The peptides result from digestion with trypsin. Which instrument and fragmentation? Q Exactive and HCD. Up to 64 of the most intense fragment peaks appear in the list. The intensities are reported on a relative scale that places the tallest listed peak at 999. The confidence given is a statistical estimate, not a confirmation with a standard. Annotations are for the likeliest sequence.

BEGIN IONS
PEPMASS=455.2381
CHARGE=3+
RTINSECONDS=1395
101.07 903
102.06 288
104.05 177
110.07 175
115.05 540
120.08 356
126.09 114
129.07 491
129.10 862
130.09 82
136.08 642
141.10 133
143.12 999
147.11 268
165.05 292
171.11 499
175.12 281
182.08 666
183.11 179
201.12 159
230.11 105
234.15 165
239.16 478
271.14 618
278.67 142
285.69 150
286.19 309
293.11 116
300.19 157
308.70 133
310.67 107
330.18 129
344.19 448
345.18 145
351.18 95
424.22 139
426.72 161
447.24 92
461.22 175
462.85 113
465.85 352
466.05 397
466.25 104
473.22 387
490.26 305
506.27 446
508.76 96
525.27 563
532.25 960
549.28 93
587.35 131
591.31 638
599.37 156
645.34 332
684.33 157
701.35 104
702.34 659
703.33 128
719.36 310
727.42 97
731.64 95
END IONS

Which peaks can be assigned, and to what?
Imm-Q: 101.07
Imm-M: 104.05
y1-H2O: 129.10
y1-NH3: 130.09
y1: 147.11
y2: 234.15
b2: 330.18
y3-H2O: 344.19
y3-NH3: 345.18
y6-H2O 2+: 351.18
b3: 461.22
y4: 490.26
y9-H2O 2+: 508.76
b4: 532.25
y5: 591.31
b5: 645.34
y6-H2O: 701.35
y6-NH3: 702.34
y6: 719.36

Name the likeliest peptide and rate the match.
SK(gg)MAIQTQQSK
Conf.: 99%

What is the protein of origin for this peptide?
Mitochondrial import receptor subunit TOM40 homolog (Tomm40, Q9QYA2), residues 174 to 184.

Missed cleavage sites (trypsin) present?
None.